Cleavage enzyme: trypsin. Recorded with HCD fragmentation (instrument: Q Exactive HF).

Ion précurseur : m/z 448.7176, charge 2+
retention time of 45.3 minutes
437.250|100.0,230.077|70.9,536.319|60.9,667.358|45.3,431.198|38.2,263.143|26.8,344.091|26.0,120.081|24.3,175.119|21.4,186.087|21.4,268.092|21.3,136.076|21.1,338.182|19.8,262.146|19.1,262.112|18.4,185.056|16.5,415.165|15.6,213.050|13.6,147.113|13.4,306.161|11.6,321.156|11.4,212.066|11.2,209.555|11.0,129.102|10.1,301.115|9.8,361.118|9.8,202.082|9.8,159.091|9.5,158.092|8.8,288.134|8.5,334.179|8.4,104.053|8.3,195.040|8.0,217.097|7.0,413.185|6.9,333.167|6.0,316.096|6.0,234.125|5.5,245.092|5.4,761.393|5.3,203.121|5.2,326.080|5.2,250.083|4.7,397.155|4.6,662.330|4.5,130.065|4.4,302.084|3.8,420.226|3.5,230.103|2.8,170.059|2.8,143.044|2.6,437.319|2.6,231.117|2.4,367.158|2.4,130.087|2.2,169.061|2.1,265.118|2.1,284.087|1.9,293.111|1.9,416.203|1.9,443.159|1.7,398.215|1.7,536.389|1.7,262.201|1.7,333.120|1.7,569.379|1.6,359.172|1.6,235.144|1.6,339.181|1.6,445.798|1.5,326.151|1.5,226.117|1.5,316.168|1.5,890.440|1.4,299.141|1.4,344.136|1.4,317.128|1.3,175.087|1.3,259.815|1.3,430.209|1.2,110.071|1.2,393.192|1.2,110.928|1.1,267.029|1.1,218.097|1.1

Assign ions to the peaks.
immonium M = 104.053, immonium Y = 136.076, y1-NH3 = 158.092, y1 = 175.119, a2 = 202.082, MV-CO internal = 203.121, b2-H2O = 212.066, b2-NH3 = 213.050, b2 = 230.077, MV internal = 231.117, y2-NH3 = 321.156, a3 = 333.120, y2 = 338.182, b3-NH3 = 344.091, b3 = 361.118, y3-NH3 = 420.226, y3 = 437.250, b4-NH3 = 443.159, y4 = 536.319, y5 = 667.358

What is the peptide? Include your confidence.
DNMVVYR (99%)

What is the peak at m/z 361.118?
That's b3 at m/z 361.118, in other words the first 3 residues (DNM), charge 1+.

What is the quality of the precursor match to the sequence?
With a calculated m/z of 448.7184, the error comes to -1.7 ppm.

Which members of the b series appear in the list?
b2 and b3.